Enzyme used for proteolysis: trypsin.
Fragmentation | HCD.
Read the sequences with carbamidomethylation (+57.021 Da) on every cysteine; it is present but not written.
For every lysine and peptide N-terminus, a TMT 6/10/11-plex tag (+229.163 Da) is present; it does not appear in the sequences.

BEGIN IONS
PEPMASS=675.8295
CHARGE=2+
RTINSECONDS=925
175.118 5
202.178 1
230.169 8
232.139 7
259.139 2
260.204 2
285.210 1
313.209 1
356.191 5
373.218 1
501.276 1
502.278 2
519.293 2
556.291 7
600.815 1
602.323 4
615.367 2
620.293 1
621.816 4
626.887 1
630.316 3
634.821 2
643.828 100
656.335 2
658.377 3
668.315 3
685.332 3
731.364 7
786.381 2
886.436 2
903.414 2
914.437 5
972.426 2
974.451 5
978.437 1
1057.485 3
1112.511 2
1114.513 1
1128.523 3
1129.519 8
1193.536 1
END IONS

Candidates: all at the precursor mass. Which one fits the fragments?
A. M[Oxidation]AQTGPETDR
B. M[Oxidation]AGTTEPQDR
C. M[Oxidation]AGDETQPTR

Answer: C
Matched b and y fragment ions: 3 for A, 3 for B and 9 for C.

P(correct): 99%
Fragment assignments: 643.828 prec-CH4SO(2+), 230.169 cleaved tag, 731.364 y6, 556.291 b4-CH4SO, 356.191 y3-NH3, 914.437 b7-CH4SO, 175.118 y1, 974.451 y9, 602.323 y5, 1057.485 b8-H2O, 685.332 b5-CH4SO, 903.414 y8, 786.381 b6-CH4SO, 259.139 y2-NH3, 373.218 y3, 501.276 y4, 620.293 b4, 978.437 b7